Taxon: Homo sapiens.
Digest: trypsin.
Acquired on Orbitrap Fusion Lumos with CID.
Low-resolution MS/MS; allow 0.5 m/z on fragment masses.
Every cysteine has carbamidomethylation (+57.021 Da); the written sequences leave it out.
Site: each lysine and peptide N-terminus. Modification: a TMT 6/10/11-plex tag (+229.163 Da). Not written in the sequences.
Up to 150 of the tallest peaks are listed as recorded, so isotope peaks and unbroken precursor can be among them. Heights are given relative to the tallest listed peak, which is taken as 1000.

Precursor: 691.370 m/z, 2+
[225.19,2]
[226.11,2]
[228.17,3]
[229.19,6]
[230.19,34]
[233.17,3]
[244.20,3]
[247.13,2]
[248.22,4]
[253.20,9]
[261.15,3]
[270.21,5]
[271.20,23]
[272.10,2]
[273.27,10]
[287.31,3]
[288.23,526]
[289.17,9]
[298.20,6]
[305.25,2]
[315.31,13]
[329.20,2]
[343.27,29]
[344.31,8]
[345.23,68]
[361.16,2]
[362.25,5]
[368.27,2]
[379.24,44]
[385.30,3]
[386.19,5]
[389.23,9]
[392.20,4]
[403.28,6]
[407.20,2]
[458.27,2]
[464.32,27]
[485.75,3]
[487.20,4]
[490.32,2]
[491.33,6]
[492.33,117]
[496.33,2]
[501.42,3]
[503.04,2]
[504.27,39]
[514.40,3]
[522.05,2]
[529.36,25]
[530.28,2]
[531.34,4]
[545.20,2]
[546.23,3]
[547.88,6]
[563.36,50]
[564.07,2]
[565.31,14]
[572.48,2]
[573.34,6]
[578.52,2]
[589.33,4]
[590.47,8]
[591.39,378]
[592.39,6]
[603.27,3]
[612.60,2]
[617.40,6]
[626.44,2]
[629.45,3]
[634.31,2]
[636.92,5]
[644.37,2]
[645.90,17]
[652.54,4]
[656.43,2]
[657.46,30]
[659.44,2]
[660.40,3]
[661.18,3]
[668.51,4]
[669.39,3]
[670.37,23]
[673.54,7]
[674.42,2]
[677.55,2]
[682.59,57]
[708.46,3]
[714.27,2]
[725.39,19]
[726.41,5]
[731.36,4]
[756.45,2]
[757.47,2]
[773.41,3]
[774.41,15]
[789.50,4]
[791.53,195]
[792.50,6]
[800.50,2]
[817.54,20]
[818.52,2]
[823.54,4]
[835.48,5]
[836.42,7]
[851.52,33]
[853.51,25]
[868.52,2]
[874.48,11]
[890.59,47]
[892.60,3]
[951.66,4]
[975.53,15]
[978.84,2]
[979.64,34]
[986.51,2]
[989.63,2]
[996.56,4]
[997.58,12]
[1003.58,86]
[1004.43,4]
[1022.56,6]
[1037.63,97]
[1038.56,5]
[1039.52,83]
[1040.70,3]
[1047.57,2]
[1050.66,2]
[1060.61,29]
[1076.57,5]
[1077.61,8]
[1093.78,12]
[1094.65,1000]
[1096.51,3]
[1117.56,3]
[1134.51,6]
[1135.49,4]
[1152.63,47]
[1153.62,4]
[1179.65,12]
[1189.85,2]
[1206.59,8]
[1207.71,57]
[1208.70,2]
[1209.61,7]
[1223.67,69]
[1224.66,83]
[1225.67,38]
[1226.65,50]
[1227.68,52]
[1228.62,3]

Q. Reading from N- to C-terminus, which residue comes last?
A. R, that is, arginine.

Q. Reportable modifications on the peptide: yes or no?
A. None to report.

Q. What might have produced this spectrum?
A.
- DFVPYQDIR (very strong)

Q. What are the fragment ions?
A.
y2-NH3	271.20
y2	288.23
b1	345.23
a2	464.32
b2	492.33
a3	563.36
b3	591.39
b3 iso1	592.39
b4-H2O	670.37
p-H2O++	682.59
y6	791.53
y6 iso1	792.50
b5	851.52
y7	890.59
b6	979.64
y8	1037.63
y8 iso1	1038.56
b7	1094.65
b8	1207.71
b8 iso1	1208.70

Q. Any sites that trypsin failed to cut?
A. It has none.

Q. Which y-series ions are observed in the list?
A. y2, y6, y7 and y8.

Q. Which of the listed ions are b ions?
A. b1, b2, b3, b5, b6, b7 and b8.